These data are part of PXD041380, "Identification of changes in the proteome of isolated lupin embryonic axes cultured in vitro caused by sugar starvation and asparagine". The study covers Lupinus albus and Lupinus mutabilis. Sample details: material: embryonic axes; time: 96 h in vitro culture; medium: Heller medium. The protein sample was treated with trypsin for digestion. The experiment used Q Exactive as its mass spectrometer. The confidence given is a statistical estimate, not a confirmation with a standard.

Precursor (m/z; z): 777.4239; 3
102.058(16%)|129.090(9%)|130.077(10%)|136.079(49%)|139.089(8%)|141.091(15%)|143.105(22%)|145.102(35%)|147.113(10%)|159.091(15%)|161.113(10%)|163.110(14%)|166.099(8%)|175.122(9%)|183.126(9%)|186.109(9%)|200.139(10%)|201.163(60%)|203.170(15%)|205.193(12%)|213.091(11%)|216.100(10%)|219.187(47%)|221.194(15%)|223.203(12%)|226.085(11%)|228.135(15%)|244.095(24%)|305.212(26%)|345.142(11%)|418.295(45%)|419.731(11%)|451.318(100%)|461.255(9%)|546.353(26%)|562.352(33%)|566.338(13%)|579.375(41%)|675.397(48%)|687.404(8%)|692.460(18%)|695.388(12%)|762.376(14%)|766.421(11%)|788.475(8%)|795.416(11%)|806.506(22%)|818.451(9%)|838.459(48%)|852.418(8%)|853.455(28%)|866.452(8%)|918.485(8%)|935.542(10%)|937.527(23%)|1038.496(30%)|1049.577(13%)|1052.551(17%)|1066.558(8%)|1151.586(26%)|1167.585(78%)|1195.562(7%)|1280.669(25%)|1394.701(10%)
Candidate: [iTRAQ8plex]-LQEYVDDINENIQK[iTRAQ8plex] with an M+1 precursor (fairly confident, 90%)
Molecular formula: C88[13C]14H165N25[15N]2O34
Intensity explained: 46%
Bonds covered: 13 of 13
Neutral mass: 2329.250 Da (M+1 peak)
Matched peaks:
* 200.139 = IN-CO internal
* 228.135 = IN internal
* 305.212 = cleaved tag
* 418.295 = b(1)
* 451.318 = y(1)
* 546.353 = b(2)
* 562.352 = y(2)-NH3
* 579.375 = y(2)
* 675.397 = b(3)
* 692.460 = y(3)
* 806.506 = y(4)
* 838.459 = b(4)
* 935.542 = y(5)
* 937.527 = b(5)
* 1049.577 = y(6)
* 1052.551 = b(6)
* 1167.585 = b(7)
* 1280.669 = b(8)
* 1394.701 = b(9)